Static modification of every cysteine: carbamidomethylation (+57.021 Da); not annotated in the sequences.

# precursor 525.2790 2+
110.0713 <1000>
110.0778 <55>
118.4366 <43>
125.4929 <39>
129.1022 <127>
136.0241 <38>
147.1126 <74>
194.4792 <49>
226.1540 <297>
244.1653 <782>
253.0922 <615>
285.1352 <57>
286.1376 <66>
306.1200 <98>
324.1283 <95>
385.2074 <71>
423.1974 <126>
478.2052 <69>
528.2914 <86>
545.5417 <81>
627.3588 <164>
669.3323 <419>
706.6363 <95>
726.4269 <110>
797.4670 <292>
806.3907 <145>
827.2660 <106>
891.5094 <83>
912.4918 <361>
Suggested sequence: HDAVVFHPK
Match confidence: 0.99
Precursor mass error: -1.9 ppm
Matched intensity: 88%
Protein's organism: Homo sapiens
Precursor neutral mass: 1048.543 Da
Order taken from the database: none
Fragment assignments:
110.0713 <1000> [imm(H)]
110.0778 <55> [unknown]
118.4366 <43> [unknown]
125.4929 <39> [unknown]
129.1022 <127> [y1-H2O]
136.0241 <38> [unknown]
147.1126 <74> [y1]
194.4792 <49> [unknown]
226.1540 <297> [y2-H2O]
244.1653 <782> [y2]
253.0922 <615> [b2]
285.1352 <57> [FH internal]
286.1376 <66> [DAV internal]
306.1200 <98> [b3-H2O]
324.1283 <95> [b3]
385.2074 <71> [DAVV internal]
423.1974 <126> [b4]
478.2052 <69> [unknown]
528.2914 <86> [y4]
545.5417 <81> [unknown]
627.3588 <164> [y5]
669.3323 <419> [b6]
706.6363 <95> [unknown]
726.4269 <110> [y6]
797.4670 <292> [y7]
806.3907 <145> [b7]
827.2660 <106> [unknown]
891.5094 <83> [unknown]
912.4918 <361> [y8]

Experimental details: The sample was taken from Homo sapiens. Peptide fragmentation: HCD.